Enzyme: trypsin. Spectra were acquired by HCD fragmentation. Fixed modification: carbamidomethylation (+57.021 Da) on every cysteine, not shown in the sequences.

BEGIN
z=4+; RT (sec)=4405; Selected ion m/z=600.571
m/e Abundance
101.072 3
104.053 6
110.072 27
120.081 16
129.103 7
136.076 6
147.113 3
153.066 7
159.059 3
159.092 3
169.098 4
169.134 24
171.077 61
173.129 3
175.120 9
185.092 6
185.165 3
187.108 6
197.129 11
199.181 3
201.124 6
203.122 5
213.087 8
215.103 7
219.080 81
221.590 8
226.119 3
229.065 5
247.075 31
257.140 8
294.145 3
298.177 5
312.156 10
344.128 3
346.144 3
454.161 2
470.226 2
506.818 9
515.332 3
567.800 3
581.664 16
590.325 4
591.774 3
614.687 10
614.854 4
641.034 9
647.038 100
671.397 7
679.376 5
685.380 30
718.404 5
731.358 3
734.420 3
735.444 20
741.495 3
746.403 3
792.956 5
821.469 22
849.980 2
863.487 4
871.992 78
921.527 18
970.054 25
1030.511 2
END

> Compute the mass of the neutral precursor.
2398.255 Da, which is the difference m/z − 1.00728 multiplied by 4.

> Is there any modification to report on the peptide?
No.

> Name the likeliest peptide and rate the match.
{"DMVDPVTGDKLTDRDIIVLQR": 0.99}

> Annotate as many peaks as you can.
Q immonium at 101.072, M immonium at 104.053, int PV-28 at 169.134, int VT-28 at 173.129, y1 at 175.120, int DP-28 at 185.092, int VD-28 at 187.108, int PV at 197.129, int VT at 201.124, int DP at 213.087, int VD at 215.103, a2 at 219.080, b2-18 at 229.065, b2 at 247.075, int PVT at 298.177, int VDP at 312.156, b3 at 346.144, int PVTGD at 470.226, y8^2 at 506.818, y4 at 515.332, y15^3 at 581.664, y16^3 at 614.687, y10^2 at 614.854, y17^3 at 647.038, y11^2 at 671.397, y18^3 at 685.380, y19^3 at 718.404, y12^2 at 735.444, y6 at 741.495, y13^2 at 792.956, y14^2 at 821.469, y15-17^2 at 863.487, y15^2 at 871.992, y16^2 at 921.527, y17^2 at 970.054

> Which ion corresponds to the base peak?
At m/z 647.038: y17^3, corresponding to the last 17 residues (PVTGDKLTDRDIIVLQR), charge 3+.

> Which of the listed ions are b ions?
b2 and b3.

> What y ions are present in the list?
y1, y4, y6, y8, y10, y11, y12, y13, y14, y15, y16, y17, y18 and y19.

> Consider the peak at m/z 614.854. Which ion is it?
mz=614.854; ion=y10^2; description=the last 10 residues (TDRDIIVLQR), charge 2+